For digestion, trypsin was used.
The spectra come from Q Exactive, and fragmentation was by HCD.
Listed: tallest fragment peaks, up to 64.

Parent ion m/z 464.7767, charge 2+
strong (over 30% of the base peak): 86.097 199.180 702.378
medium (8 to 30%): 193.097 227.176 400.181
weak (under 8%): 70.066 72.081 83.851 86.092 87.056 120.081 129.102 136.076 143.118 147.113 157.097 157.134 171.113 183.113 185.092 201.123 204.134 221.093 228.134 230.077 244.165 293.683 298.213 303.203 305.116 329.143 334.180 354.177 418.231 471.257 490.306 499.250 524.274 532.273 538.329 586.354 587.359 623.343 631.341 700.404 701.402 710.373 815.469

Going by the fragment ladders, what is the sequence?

The 2+ precursor ion, m/z 464.7767, has neutral mass 927.539 Da.

The y-ion series, read from the C-terminus, with a start of 19.018 (water plus a proton):
y1 147.113: +128.095 = K
y2 204.134: +57.021 = G
y3 303.203: +99.069 = V
y4 418.231: +115.028 = D
y5 532.273: +114.042 = N
y6 631.341: +99.068 = V
y7 702.378: +71.037 = A
y8 815.469: +113.091 = L/I
The gap from the last y ion to the whole peptide (MH+) is 113.08, which corresponds to L/I

b series (read from the N-terminus; start 1.007, a proton):
b2 227.176: +226.169 = possibly L/I + L/I
b3 298.213: +71.037 = A

The match is the peptide LIAVNDVGK. Its calculated mass is 927.539 Da. Telling L from I takes more than these masses.

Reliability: 0.99
Peak labels: y1 +K at 147.113; y2 +G at 204.134; y3 +V at 303.203; y4 +D at 418.231; y5 +N at 532.273; y6 +V at 631.341; y7 +A at 702.378; y8 +I at 815.469; b2 +LI at 227.176; b3 +A at 298.213; y1-H2O at 129.102; a2 at 199.180; int. AV-CO at 143.118; int. VG at 157.097; int. AV at 171.113; int. ND at 230.077; int. VND at 329.143; int. AVND at 400.181; immonium V at 72.081; immonium L/I at 86.097; immonium N at 87.056